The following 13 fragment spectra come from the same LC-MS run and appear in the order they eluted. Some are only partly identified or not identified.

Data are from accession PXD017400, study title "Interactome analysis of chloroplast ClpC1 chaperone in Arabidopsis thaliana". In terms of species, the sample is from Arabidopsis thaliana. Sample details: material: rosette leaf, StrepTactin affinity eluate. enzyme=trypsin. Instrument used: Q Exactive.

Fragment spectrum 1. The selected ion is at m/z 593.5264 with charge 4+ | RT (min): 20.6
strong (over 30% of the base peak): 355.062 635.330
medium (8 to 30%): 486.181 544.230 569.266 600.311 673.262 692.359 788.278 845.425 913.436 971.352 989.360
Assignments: y5 569.27; y8 +SEK 913.44; y12^2 635.33; b6 673.26; b7 +D 788.28; b9 +NS 989.36; b9-H2O 971.35; b9-H2O^2 486.18
Best candidate: HFDGSEDNSLAATLSEKPSQTH
Estimated confidence: 0.90
Next best: none
Precursor mass error: +1.7 ppm; From protein: Trifunctional UDP-glucose 4,6-dehydratase/UDP-4-keto-6-deoxy-D-glucose 3,5-epimerase/UDP-4-keto-L-rhamnose-reductase RHM1 (RHM1, Q9SYM5)

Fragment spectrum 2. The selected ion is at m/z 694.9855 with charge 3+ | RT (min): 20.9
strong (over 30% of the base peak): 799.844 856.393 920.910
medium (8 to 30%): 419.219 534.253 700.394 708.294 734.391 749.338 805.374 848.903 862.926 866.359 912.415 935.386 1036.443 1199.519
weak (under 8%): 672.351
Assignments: y5 419.22; y7 +C[Carbamidomethyl]E 708.29; y9 +GT 866.36; y15^2 799.84; y16^2 +I 856.39; y17^2 +E 920.91; y17-NH3^2 912.42
Best candidate: EIEISRLESC[Carbamidomethyl]GTC[Carbamidomethyl]EGSGAK
Estimated confidence: 0.90
Next best: none
Precursor mass error: -0.5 ppm

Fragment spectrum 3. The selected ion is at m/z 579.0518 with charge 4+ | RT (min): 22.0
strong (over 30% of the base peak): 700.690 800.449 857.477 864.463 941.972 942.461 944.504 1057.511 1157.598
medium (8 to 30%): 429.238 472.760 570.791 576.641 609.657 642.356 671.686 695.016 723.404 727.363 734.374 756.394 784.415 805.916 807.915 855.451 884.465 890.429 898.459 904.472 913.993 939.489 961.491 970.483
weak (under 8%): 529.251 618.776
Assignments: y7 800.45; y8 +G 857.48; y8^2 429.24; y9 +S 944.50; y9^2 472.76; y11 +NV 1157.60; y14^2 +RWN[Deamidated] 807.92; y15^2 +I 864.46; y15^3 576.64; y16^2 +V 913.99; y16^3 609.66; y18^3 +GE 671.69; y19^3 +S 700.69; b15^2 805.92; y11-NH3^2 570.79; y15-H2O^2 855.45
Best candidate: NVSGEVIRWN[Deamidated]NVSGPEKIDAK
Estimated confidence: 0.50
Next best: NVSGEVIRWNN[Deamidated]VSGPEKIDAK, probability 0.45
These differ only in where the modification sits.

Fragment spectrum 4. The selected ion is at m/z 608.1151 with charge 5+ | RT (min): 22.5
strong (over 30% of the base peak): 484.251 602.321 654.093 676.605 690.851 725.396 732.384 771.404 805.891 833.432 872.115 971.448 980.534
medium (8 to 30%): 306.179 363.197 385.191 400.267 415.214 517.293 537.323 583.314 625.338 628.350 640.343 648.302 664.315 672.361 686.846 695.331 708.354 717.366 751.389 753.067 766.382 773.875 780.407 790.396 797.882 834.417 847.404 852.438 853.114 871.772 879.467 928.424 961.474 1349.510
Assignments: no ion series assigned
Best candidate: no peptide assigned

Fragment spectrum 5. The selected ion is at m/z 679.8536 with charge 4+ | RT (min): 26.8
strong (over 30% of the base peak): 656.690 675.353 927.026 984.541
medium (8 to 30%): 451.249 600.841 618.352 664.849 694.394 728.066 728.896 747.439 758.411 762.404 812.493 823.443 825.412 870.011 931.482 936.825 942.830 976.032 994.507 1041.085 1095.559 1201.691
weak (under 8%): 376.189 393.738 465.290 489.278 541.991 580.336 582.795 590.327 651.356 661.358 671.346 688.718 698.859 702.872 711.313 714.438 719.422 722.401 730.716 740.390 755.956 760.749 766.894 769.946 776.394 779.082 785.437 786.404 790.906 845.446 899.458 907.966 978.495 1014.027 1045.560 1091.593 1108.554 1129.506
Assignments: y7^2 393.74; y8^2 +D 451.25; y12^2 664.85; y13^2 +K 728.90; y14^2 +L 785.44; y18^2 978.50; y19^2 +A 1014.03; y20^2 +Y 1095.56; y20^3 730.72; y21^3 +H 776.39; y22^3 +F 825.41; b16^2 907.97; b21^3 786.40; b10-NH3 1129.51; b16-NH3^2 899.46; precursor-NH3^4 675.35
Best candidate: QLFHYAAADELKQLADDREAALAR at M+1
Estimated confidence: 0.90
Next best: none
From protein: F21O3.2 protein (F21O3.2, Q9S7A6)

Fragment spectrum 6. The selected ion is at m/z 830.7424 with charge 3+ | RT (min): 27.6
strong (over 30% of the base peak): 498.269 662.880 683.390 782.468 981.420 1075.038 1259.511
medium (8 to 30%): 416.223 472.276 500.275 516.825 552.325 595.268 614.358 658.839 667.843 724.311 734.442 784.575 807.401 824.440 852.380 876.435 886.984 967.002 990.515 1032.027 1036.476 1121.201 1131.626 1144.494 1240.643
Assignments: y5 595.27; y6 +E 724.31; y7 +Q 852.38; y8 +E 981.42; y9 +Y 1144.49; y10 +D 1259.51; b5 614.36; b10 1131.63
Best candidate: DIKEKLSFVAVDYEQEMETSK at M+1
Estimated confidence: 0.90
Next best: none

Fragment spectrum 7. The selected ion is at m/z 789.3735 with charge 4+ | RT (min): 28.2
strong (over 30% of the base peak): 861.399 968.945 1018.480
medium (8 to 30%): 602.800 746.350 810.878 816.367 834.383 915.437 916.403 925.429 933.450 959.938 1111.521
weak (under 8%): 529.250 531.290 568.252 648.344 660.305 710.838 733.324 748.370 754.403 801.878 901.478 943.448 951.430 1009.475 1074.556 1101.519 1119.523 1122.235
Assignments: y10^2 602.80; y11^2 +D 660.31; y12^2 +T 710.84; y13^2 +A 746.35; y14^2 +E 810.88; y15^2 +T 861.40; y16^2 +Q 925.43; y17^2 +S 968.95; y18^2 +V 1018.48; y19^2 +W 1111.52; b6 733.32; b7 +T 834.38; b8 +V 933.45; b9 +W 1119.52; y14-H2O^2 801.88; y17-H2O^2 959.94; y18-H2O^2 1009.48; b5-H2O 568.25; b7-H2O 816.37; b8-H2O 915.44; b9-H2O 1101.52
Best candidate: [Formyl]-HLYSGFTVWVSQTEATDEESAKEEARR
Estimated confidence: 0.90
Next best: none
Precursor mass error: +0.3 ppm

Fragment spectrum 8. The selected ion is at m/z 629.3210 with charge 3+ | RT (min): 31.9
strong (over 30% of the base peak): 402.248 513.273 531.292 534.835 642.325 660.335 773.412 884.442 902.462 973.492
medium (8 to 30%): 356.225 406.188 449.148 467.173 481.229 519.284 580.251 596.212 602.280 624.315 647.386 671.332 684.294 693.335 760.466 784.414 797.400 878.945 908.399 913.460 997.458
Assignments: y3 +LNR 402.25; y4 +E 531.29; y5 +E 660.34; y6 +I 773.41; y7 +E 902.46; y8 +A 973.49; b5 671.33; b6 +L 784.41; b7 +E 913.46; y4-H2O 513.27; y5-H2O 642.33; y7-H2O 884.44
Best candidate: KYIELLEAEIEELNR, carrying an aluminium ion in place of three protons (+23.958 Da) at an undetermined site
Estimated confidence: 0.90
Next best: none

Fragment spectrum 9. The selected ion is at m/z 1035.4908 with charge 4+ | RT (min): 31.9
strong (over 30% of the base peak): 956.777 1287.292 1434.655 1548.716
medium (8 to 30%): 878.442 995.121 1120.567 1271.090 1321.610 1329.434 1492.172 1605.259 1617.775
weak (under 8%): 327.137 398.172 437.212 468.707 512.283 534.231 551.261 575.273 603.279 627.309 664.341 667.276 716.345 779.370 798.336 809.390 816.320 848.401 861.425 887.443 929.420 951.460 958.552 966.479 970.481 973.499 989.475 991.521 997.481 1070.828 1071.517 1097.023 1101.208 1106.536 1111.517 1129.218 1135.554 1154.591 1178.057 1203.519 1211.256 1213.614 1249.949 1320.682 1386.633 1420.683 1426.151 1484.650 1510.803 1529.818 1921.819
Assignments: y4 512.28; y5 +D 627.31; y8 +TLE 970.48; y10 +KD 1213.61; y14 1617.78; y14^2 809.39; y20^2 1178.06; y22^2 +GE 1271.09; y23^2 +T 1321.61; y25^3 +PE 956.78; y26^2 +D 1492.17; y26^3 995.12; y27^2 +L 1548.72; y28^2 +I 1605.26; b2 +YY 327.14; b3 +A 398.17; b7 816.32; b8 +L 929.42; b25^2 1434.66; b6-H2O 667.28; b25-NH3^2 1426.15
Best candidate: YYAAESMLILDPETGEYSEEKTPSYGKDTLEDFFAK at M+1
Estimated confidence: 0.90
Next best: none

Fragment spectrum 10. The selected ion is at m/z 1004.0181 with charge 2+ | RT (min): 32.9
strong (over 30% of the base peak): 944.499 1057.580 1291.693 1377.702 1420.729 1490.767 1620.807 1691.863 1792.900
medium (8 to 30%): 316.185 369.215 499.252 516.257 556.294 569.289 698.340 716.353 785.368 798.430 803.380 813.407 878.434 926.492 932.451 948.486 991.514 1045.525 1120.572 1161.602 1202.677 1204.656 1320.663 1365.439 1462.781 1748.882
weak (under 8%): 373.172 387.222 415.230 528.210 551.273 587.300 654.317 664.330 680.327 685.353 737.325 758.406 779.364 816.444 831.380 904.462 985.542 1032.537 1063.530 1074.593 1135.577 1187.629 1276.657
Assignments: y8 944.50; y9 +L 1057.58; y10 +F 1204.66; y11 +S 1291.69; y12 +E 1420.73; y14 +EA 1620.81; y15 +A 1691.86; y16 +T 1792.90; b3 +TLT 316.19; b4 +A 387.22; b5 +E 516.26; b6 +A 587.30; b7 +E 716.35; b8 +S 803.38; b10 +FL 1063.53; b12 +KE 1320.66; b13 +G 1377.70; b14 +I 1490.77; y4-H2O 499.25; y8-H2O 926.49; y10-NH3 1187.63; b4-H2O 369.22; b6-H2O 569.29; b7-H2O 698.34; b8-H2O 785.37; b9-H2O 932.45; b10-H2O 1045.53; a14 1462.78; TAEA internal 373.17
Best candidate: TLTAEAESFLKEGIQEQL
Estimated confidence: 0.99
Next best: none
Precursor mass error: +0.4 ppm; From protein: ATP synthase subunit alpha, chloroplastic (atpA, P56757)

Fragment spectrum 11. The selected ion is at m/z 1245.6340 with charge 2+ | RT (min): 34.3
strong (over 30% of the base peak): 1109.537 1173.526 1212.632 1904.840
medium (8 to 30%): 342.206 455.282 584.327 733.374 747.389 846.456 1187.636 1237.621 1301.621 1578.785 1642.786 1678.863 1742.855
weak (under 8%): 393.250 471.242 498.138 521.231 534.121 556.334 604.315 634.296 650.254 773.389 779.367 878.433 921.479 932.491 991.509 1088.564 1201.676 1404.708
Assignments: y3 +FVK 393.25; y9 1173.53; y10 +K 1301.62; y13 +QNV 1642.79; b3 +DIL 342.21; b4 +L 455.28; b5 +E 584.33; b6 +Y 747.39; b7 +V 846.46; b9 +QN 1088.56; b10 +V 1187.64; y10-CH4SO 1237.62; y13-CH4SO 1578.79; a5 556.33; precursor-CH4SO^2 1212.63
Best candidate: DILLEYVQNVKPEFM[Oxidation]EMFVK at M+2
Estimated confidence: 0.60
Next best: DILLEYVQNVKPEFMEM[Oxidation]FVK at M+2, probability 0.25
These differ only in where the modification sits.

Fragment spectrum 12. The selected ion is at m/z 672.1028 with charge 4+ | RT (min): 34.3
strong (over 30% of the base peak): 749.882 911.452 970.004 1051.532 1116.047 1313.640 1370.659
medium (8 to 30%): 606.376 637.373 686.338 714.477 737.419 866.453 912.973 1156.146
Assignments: y4 606.38; y5 +M 737.42; y6 +E 866.45; y10 1370.66; y11^2 +K 749.88; y15^2 970.00; y16^2 +Y 1051.53; y17^2 +E 1116.05; y14-H2O^2 911.45
Best candidate: DILLEYVQNVKPEFMEMFVK[Carbamidomethyl]R
Estimated confidence: 0.35
Next best: none

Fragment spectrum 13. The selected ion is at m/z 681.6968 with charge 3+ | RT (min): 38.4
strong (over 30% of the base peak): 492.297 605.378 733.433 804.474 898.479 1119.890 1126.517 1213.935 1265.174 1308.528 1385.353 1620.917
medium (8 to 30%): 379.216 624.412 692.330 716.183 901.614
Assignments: y3 +GFR 379.22; y4 +L 492.30; y5 +I 605.38; y6 +Q 733.43; y7 +A 804.47; b10 1126.52
Best candidate: FTN[Deamidated]GRTYVDALAQILGFR
Estimated confidence: 0.90
Next best: none
Precursor mass error: +4.9 ppm